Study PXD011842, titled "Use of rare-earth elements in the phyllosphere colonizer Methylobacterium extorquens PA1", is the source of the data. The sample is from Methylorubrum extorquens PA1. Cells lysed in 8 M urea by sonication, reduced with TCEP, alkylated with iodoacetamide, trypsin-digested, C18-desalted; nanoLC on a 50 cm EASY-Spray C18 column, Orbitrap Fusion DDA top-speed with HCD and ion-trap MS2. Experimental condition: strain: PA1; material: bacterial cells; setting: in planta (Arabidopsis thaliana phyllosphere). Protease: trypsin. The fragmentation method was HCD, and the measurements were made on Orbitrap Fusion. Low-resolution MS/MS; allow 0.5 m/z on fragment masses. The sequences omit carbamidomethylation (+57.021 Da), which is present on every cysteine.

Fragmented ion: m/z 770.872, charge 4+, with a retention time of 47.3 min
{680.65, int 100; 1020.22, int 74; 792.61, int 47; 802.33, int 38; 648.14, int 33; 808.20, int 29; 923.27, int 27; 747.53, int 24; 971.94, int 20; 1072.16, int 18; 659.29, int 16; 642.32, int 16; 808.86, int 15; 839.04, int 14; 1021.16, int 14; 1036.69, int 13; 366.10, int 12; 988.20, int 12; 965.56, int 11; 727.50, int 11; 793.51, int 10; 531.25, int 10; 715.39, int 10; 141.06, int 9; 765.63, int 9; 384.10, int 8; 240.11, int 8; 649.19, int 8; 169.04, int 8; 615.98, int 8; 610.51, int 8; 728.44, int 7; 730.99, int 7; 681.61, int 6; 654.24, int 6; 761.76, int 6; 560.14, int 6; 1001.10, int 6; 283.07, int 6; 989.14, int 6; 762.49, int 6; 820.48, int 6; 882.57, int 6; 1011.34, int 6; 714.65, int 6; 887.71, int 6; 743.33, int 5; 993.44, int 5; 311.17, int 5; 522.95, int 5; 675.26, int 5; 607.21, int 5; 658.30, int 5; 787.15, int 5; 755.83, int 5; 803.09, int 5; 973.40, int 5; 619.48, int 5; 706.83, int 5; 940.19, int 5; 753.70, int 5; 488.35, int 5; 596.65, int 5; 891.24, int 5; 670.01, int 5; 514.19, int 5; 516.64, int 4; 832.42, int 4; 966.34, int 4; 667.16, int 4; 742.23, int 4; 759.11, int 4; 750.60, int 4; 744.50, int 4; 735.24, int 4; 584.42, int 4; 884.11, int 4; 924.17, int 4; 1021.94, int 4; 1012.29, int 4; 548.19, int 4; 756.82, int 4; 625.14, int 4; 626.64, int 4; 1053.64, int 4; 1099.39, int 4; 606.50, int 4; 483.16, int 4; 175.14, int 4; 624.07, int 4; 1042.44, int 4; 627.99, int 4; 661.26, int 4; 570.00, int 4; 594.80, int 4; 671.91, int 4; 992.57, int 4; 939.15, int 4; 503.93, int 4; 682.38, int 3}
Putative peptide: ADDNDQPGAGTPPPATDIKPVSITDEM(ox)RR, 99%
Calculated mass: 3079.4517 Da
Explained intensity: 38%
Backbone bonds with an ion: 8 of 28
Species: Methylorubrum extorquens
Precursor neutral mass: 3079.459 Da
Order not shown by the fragments: A1-D2, D3-D5, P7-T11, P13-A15, T16-D25, E26-R28
Interpreted peaks:
175.14,y1
607.21,y4
839.04,y14^2
648.14,y17^3
1020.22,y18^2
680.65,y18^3
808.20,y23^3
965.56,y27^3
531.25,b5
659.29,b6
1042.44,b11
802.33,b17-18^2 or y23-18^3
923.27,y16^2 or b10-18